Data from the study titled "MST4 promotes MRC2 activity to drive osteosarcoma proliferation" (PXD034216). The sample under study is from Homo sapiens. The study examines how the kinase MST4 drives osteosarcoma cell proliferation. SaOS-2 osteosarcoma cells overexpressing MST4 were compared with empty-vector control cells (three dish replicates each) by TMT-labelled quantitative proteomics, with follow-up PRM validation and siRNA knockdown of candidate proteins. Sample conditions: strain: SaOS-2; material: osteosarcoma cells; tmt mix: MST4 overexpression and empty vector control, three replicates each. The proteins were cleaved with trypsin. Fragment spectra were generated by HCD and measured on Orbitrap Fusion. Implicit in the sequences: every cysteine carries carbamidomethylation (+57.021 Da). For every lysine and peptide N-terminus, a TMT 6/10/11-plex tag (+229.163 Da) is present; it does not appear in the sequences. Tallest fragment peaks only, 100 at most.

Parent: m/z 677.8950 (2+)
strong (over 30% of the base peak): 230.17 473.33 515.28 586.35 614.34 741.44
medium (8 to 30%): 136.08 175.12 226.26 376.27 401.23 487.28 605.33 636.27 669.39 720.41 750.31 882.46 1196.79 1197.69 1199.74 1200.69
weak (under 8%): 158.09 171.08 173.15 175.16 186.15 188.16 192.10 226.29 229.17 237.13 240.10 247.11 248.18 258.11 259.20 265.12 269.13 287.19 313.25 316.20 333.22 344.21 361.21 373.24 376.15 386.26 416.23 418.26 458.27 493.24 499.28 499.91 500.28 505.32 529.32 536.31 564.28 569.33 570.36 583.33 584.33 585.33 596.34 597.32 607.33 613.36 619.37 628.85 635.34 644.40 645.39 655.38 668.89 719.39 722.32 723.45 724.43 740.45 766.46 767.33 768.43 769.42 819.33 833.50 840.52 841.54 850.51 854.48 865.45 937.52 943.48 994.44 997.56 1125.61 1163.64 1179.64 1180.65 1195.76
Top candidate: GNNVPGNPK, confident, 99%
Mods: only the fixed ones
Explained intensity: 60%
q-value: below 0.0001
Neutral mass: 1353.775 Da
Order taken from the database: G6-N7
Marked peaks: [(376.27, "y1"), (473.33, "y2"), (644.40, "y4"), (741.44, "y5"), (840.52, "y6"), (287.19, "b1"), (401.23, "b2"), (515.28, "b3"), (614.34, "b4"), (882.46, "b7"), (937.52, "y7-NH3"), (596.34, "b4-H2O"), (597.32, "b4-NH3"), (259.20, "a1"), (373.24, "a2"), (487.28, "a3"), (586.35, "a4"), (668.89, "prec-H2O²⁺"), (669.39, "prec-NH3²⁺"), (269.13, "int(PGN)"), (230.17, "whole tag")]